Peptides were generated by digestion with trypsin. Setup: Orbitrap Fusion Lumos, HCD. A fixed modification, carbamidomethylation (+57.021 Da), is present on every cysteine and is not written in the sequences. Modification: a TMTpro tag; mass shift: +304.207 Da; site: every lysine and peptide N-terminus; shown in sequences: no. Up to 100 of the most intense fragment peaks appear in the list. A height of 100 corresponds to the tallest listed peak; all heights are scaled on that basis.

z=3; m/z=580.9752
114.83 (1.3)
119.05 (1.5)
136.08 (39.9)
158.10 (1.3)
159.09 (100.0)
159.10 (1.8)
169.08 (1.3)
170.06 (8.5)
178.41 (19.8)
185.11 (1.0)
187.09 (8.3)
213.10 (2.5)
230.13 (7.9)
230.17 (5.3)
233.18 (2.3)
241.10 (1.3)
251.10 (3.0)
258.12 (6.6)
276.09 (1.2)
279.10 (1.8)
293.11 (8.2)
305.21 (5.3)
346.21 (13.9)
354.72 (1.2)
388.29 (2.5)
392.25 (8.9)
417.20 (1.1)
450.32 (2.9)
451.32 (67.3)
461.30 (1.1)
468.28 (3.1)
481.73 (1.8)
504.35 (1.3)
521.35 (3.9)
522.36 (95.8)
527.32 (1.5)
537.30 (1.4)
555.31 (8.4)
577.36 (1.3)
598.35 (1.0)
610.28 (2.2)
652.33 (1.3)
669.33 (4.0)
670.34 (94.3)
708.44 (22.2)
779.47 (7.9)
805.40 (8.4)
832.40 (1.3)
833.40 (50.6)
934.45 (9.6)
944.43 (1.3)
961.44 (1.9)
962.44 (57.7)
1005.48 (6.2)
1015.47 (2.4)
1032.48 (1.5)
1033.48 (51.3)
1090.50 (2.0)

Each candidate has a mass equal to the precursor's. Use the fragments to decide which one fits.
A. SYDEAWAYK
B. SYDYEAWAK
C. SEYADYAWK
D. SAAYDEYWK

SYDYEAWAK, listed as B. Matched ions (b and y): 4 for A, 11 for B, 5 for C and 2 for D.

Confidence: 99%
Fragment annotation: 136.08: Imm-Y, 159.09: Imm-W, 230.13: internal AW-CO, 251.10: internal YD-CO, 258.12: internal AW, 279.10: internal YD, 293.11: internal YE, 305.21: whole tag, 346.21: y3-NH3++, 354.72: y3++, 392.25: b1, 451.32: y1, 504.35: y2-H2O, 522.36: y2, 527.32: a2, 537.30: b2-H2O, 555.31: b2, 652.33: b3-H2O, 670.34: b3, 708.44: y3, 779.47: y4, 805.40: a4, 833.40: b4, 934.45: a5, 944.43: b5-H2O, 962.44: b5, 1005.48: a6, 1015.47: b6-H2O, 1033.48: b6